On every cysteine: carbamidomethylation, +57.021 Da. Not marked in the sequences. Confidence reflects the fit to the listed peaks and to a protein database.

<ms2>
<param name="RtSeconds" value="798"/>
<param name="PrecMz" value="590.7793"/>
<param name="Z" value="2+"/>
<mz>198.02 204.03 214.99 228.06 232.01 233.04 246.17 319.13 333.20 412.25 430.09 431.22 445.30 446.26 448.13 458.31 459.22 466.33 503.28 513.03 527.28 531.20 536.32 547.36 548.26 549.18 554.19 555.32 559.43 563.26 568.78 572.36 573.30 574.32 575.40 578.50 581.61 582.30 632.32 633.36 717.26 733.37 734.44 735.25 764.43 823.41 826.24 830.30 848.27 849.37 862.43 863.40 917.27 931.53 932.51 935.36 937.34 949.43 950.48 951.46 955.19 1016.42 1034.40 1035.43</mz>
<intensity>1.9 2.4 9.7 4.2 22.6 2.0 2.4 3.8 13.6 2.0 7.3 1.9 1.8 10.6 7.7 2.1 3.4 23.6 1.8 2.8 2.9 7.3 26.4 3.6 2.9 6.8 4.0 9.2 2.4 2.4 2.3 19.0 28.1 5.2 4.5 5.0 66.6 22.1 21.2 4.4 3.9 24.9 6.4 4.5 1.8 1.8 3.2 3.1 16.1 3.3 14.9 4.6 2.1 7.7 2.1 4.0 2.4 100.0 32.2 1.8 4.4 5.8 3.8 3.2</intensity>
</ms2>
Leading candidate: ACSETGEISVK [very high]
PTMs: only the fixed ones; Elemental formula: C47H81N13O20S; Monoisotopic mass: 1179.5442 Da; Share of listed intensity explained: 73%; Backbone bonds with an ion: 9 of 10; Neutral mass: 1179.544 Da; Order not shown by the fragments: G6-E7
Matched peaks: 246.17 (y2); 333.20 (y3); 446.26 (y4); 632.32 (y6); 733.37 (y7); 862.43 (y8); 949.43 (y9); 555.32 (y10^2+); 232.01 (b2); 319.13 (b3); 448.13 (b4); 549.18 (b5); 735.25 (b7); 848.27 (b8); 935.36 (b9); 1034.40 (b10); 228.06 (y2-18); 931.53 (y9-18); 466.33 (y9-18^2+); 214.99 (b2-17); 430.09 (b4-18); 531.20 (b5-18); 717.26 (b7-18); 830.30 (b8-18); 917.27 (b9-18); 1016.42 (b10-18); 204.03 (a2); 581.61 (parent-18^2+); 431.22 (b4-18 M+1); 633.36 (y6 M+1); 734.44 (y7 M+1); 849.37 (b8 M+1); 863.40 (y8 M+1); 950.48 (y9 M+1)

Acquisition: Species sampled: Rattus norvegicus. Conditions of this sample: strain: Brown Norway; material: retina. Cleavage enzyme: trypsin. Run on LTQ Orbitrap Velos. Fragment masses are of low resolution, good to about 0.5 m/z.